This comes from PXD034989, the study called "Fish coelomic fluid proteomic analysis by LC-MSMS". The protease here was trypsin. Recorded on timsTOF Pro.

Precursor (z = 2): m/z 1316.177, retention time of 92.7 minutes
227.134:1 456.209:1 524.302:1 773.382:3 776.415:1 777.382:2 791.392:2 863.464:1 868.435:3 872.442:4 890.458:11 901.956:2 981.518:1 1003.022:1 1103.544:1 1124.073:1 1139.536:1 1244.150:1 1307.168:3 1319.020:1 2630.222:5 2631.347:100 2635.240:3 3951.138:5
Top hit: LAELNSYVPVTSFTGALTNEYLTK (90%)
Molecular formula: C120H187N27O39
Bonds covered: 6 of 23
Order not shown by the fragments: L1-Y7, P9-V10, T11-A16, T18-E20, Y21-K24
Assignments: 524.302 is y4; 773.382 is y14++; 791.392 is b7; 868.435 is y7; 872.442 is b8-H2O; 890.458 is b8; 981.518 is y8; 1307.168 is precursor-H2O++; 2631.347 is precursor